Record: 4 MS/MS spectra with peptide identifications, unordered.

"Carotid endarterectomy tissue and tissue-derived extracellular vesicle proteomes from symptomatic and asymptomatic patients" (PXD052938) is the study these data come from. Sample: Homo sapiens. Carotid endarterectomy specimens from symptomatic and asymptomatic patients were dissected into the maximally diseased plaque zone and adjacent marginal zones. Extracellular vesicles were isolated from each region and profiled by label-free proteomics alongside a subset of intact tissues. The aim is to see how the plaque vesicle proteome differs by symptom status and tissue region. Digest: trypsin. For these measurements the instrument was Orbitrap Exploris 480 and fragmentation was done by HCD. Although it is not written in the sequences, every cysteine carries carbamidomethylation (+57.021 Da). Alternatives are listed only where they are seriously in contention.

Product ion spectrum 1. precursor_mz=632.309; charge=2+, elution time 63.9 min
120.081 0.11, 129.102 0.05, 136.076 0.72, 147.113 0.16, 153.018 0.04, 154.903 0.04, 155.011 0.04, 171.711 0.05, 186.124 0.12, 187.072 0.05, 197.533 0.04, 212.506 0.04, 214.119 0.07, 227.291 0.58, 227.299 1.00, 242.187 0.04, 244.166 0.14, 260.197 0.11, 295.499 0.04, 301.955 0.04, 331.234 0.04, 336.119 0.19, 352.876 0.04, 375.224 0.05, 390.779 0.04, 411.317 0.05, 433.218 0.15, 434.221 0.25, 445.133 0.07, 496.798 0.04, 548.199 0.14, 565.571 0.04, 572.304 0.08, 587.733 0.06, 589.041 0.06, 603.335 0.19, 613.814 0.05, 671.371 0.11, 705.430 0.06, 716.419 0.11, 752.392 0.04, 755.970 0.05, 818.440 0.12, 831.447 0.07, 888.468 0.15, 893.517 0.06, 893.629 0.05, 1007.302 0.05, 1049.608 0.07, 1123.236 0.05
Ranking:
* (pyro)-QTYGDIEVDLK, almost certain
Formula: C56H86N12O21
Monoisotopic mass: 1262.6030 Da
Bonds covered: 7 of 10
Interpreted peaks:
136.076	imm(Y)
336.119	int YGD
603.335	y5
147.113	y1
888.468	y8
548.199	b5
260.197	y2
716.419	y6
831.447	y7
129.102	y1-18
375.224	y3
242.187	y2-18

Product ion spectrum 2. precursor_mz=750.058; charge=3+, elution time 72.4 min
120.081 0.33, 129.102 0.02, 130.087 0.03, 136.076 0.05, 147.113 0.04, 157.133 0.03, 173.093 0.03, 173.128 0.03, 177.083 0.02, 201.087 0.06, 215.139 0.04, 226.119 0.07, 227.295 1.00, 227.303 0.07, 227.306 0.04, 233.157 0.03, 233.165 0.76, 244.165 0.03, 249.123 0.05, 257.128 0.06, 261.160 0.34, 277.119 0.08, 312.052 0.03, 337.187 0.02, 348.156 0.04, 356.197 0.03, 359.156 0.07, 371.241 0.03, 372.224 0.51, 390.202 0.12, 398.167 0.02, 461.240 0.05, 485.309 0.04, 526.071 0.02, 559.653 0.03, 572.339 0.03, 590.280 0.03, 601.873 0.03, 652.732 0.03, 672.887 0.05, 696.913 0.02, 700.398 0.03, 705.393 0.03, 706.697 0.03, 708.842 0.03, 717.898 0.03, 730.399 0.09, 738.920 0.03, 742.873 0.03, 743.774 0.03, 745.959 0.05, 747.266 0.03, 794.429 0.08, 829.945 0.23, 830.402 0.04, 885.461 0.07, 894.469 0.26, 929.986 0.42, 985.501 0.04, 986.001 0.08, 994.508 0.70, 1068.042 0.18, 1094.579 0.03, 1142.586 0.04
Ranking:
* LFEAEAQDLFRDIQSLPQK, almost certain
Formula: C101H158N26O32
Monoisotopic mass: 2247.1535 Da
Bonds covered: 13 of 18
Interpreted peaks:
233.165	a2
994.508	y17^2+
372.224	y3
929.986	y16^2+
261.160	b2
120.081	imm(F)
894.469	y15^2+
829.945	y14^2+
1068.042	y18^2+
390.202	b3
730.399	y12^2+
986.001	y17-17^2+
794.429	y13^2+
277.119	int FE
226.119	int PQ
885.461	y15-18^2+
201.087	int EA
672.887	y11^2+
249.123	int FE-28
461.240	b4
985.501	y17-18^2+
485.309	y4
348.156	int FEA
830.402	b14-17^2+
147.113	y1
590.280	b5
700.398	y6
130.087	y1-17
173.093	int EA-28
572.339	y5
129.102	y1-18

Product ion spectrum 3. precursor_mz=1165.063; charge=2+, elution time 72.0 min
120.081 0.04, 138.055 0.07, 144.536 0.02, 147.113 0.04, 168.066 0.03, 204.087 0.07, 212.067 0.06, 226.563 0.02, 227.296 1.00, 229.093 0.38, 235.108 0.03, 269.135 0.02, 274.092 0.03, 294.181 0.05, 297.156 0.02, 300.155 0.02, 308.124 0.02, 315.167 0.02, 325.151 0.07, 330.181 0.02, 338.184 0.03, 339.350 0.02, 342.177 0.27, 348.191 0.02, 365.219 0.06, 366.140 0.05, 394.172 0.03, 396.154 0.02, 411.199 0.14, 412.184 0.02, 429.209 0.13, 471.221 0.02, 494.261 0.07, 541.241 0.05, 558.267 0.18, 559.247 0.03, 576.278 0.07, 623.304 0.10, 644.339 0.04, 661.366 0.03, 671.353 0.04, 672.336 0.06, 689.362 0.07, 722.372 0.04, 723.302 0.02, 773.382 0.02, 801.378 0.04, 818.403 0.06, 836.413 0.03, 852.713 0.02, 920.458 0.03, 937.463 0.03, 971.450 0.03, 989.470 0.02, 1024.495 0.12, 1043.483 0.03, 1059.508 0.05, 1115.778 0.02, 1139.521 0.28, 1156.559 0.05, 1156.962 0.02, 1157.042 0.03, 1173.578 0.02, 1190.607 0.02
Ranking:
* NNLSFIETSALDSTNVEEAFK, almost certain
Formula: C101H157N25O38
Monoisotopic mass: 2328.1121 Da
Bonds covered: 16 of 20
Interpreted peaks:
229.093	b2
1139.521	y10
342.177	b3
558.267	b5-18
411.199	b4-18
429.209	b4
1024.495	y9
623.304	y5
576.278	b5
325.151	b3-17
494.261	y4
689.362	b6
212.067	b2-17
672.336	b6-17
365.219	y3
818.403	b7
1156.559	precursor-17^2+
1059.508	b10-18
294.181	y2
671.353	b6-18
722.372	y6
801.378	b7-17
120.081	imm(F)
147.113	y1
235.108	int SF
661.366	a6
836.413	y7
559.247	b5-17
937.463	y8
412.184	b4-17
297.156	int NLS-18
1173.578	b11-17
1190.607	b11
315.167	int NLS
348.191	y3-17
300.155	int ALD

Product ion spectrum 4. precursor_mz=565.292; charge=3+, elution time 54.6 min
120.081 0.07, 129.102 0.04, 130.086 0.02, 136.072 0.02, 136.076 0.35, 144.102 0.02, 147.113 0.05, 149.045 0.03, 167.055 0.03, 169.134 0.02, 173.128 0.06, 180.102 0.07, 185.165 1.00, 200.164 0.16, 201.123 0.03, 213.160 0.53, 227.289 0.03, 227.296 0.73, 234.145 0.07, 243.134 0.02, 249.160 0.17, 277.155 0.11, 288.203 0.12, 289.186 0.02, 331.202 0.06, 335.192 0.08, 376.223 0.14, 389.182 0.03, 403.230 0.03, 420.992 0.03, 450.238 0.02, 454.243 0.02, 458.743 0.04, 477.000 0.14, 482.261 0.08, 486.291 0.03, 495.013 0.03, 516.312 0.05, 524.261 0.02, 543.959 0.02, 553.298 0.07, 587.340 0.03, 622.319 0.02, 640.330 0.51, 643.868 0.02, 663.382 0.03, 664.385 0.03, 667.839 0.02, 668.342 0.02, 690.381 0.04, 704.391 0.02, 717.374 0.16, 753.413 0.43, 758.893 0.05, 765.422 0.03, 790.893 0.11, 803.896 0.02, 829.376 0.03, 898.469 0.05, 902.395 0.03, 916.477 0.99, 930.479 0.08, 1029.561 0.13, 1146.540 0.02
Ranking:
* IM(ox)VSRSELDMLDIR, highly likely
Formula: C70H124N20O24S2
Monoisotopic mass: 1692.8539 Da
Bonds covered: 7 of 13
Interpreted peaks:
717.374	y12^2+
288.203	y2
790.893	y13^2+
516.312	y4
758.893	y13-64^2+
403.230	y3
668.342	y11^2+ isotope
543.959	precursor-64^3+
667.839	y11^2+
524.261	b9^2+
Likely also present: VLYLSAFTSK, 2+, precursor 564.82. Ions: y1 147.113, b2 213.160, y2 234.145, y3 335.192, b3 376.223, y4 482.261, y5 553.298, y6 640.330, y7 753.413, y8 916.477, y9 1029.561